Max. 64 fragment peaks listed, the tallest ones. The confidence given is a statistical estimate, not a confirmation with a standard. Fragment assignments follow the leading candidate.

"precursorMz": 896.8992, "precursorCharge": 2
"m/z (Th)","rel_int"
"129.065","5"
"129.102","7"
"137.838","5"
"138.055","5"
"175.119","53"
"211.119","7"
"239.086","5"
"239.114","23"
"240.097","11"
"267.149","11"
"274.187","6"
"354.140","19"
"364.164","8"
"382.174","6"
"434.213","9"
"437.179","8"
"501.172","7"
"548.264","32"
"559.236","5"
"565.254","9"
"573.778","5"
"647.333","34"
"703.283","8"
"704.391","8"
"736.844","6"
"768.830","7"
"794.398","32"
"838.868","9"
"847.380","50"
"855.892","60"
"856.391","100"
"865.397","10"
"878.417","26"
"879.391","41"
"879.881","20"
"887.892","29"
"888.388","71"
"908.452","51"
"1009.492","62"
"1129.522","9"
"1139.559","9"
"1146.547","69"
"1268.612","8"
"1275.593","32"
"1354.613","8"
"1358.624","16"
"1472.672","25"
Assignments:
- y_1 +R, 175.119
- y_2 +V, 274.187
- y_3 +C(+57.02), 434.213
- y_4 +N, 548.264
- y_5 +V, 647.333
- y_6 +F, 794.398
- y_7 +N, 908.452
- y_8 +T, 1009.492
- y_9 +H, 1146.547
- y_9++, 573.778
- y_10 +E, 1275.593
- y_12++ +NM(+15.99), 768.830
- y_9-NH3, 1129.522
- y_11-CH4SO, 1358.624
- y_12-CH4SO, 1472.672
- y_12-CH4SO++, 736.844
- b_2-H2O, 239.114
- b_2-NH3, 240.097
- b_3-NH3, 354.140
- b_4-NH3, 501.172
- p-H2O++, 887.892
- p-NH3++, 888.388
Peptide matches:
1. QQNM(+15.99)EHTNFVNC(+57.02)VR (confidence 99%)
Mods: oxidation on M4 and carbamidomethylation on C12
Formula: C72H113N25O25S2
Monoisotopic mass: 1791.7781 Da
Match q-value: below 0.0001
From protein: Actin-interacting protein 1 (DPMN_067176, A0A9D4BL51)
Location: 184-197
Protein's organism: Dreissena polymorpha
Stretches of unproven order: N3-M4

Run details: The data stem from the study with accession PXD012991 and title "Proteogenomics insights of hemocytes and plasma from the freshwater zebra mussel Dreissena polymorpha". The sample material stems from Dreissena polymorpha. Proteolysis: trypsin. Analysis was carried out on Q Exactive.